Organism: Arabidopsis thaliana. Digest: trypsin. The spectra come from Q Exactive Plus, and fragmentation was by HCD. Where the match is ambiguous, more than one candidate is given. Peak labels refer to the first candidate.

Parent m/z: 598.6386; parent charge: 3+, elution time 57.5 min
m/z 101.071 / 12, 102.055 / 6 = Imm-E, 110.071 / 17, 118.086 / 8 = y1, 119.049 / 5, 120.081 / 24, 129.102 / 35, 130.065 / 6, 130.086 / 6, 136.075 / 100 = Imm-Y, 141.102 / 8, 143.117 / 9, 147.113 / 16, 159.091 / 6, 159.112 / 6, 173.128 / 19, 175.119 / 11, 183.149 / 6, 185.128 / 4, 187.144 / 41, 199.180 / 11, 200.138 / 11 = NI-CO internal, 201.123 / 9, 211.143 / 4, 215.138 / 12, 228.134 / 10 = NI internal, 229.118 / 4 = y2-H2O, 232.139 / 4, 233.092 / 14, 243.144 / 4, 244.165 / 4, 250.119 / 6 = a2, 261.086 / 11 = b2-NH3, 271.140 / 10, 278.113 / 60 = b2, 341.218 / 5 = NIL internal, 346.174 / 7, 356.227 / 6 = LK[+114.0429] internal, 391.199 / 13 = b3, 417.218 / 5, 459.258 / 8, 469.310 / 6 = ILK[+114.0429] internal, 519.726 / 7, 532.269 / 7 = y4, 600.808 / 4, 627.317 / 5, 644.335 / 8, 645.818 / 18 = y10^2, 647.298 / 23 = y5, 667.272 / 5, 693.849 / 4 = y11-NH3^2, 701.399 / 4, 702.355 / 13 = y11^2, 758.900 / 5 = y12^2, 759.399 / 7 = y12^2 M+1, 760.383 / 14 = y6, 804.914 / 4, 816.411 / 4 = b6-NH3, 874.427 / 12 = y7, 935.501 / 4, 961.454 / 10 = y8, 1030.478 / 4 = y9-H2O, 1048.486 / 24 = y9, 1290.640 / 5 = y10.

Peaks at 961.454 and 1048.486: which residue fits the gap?
Here the gap is 87.032, a match for serine (S) with its residue mass of 87.032.

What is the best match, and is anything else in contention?
YNILK[+114.0429]SSNLDREEV, confident

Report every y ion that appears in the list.
y1, y4, y5, y6, y7, y8, y9, y10, y11 and y12.

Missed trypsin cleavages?
n = 1; after R11.

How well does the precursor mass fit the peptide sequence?
Theoretical m/z 598.6391; mass error -0.9 ppm.